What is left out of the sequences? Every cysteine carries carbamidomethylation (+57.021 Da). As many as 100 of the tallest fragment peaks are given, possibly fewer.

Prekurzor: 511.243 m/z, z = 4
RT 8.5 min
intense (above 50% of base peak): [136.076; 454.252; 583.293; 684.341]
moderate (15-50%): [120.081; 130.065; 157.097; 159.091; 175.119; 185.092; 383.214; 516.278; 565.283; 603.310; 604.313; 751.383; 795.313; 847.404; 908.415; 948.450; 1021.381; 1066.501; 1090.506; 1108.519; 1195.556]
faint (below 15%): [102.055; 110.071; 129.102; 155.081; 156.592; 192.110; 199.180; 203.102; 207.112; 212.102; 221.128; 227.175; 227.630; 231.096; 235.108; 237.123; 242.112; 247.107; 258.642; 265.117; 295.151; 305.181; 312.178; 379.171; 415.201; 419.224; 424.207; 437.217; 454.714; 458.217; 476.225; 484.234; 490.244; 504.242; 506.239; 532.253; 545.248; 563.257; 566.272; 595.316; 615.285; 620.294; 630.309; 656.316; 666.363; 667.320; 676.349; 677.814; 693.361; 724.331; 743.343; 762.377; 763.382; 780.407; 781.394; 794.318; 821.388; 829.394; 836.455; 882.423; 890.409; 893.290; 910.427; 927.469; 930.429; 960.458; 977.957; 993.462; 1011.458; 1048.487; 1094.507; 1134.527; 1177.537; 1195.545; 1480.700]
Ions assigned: 175.119 -> y1; 312.178 -> y2; 156.592 -> y2^2+; 383.214 -> y3; 192.110 -> y3^2+; 454.252 -> y4; 227.630 -> y4^2+; 583.293 -> y5; 684.341 -> y6; 847.404 -> y7; 424.207 -> y7^2+; 948.450 -> y8; 1134.527 -> y9; 977.957 -> y17^2+; 185.092 -> b2; 242.112 -> b3; 563.257 -> b6; 908.415 -> b9; 454.714 -> b9^2+; 1094.507 -> b10; 1195.556 -> b11; 295.151 -> y2-NH3; 565.283 -> y5-H2O; 566.272 -> y5-NH3; 667.320 -> y6-NH3; 829.394 -> y7-H2O; 415.201 -> y7-H2O^2+; 930.429 -> y8-H2O; 545.248 -> b6-H2O; 743.343 -> b8-H2O; 890.409 -> b9-H2O; 1177.537 -> b11-H2O; 157.097 -> a2; 1066.501 -> a10; 155.081 -> internal PG; 203.102 -> internal TE-CO; 231.096 -> internal TE; 237.123 -> internal TY-CO; 247.107 -> internal TY-H2O; 265.117 -> internal TY; 379.171 -> internal GPSH; 476.225 -> internal PGPSH; 532.253 -> internal PTFW; 102.055 -> immonium E; 110.071 -> immonium H; 120.081 -> immonium F; 136.076 -> immonium Y; 159.091 -> immonium W
Proposed sequence: SPGPSHPTFWTYTEAAHR
Match confidence: very strong, 99%
Elemental formula: C93H128N26O27
Calculated monoisotopic mass: 2040.9442 Da
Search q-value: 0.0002
Measured neutral mass: 2040.943 Da

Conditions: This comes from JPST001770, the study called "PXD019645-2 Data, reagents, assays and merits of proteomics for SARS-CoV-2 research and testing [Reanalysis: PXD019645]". The sample was digested using trypsin. Mass spectrometer used: Orbitrap Fusion Lumos.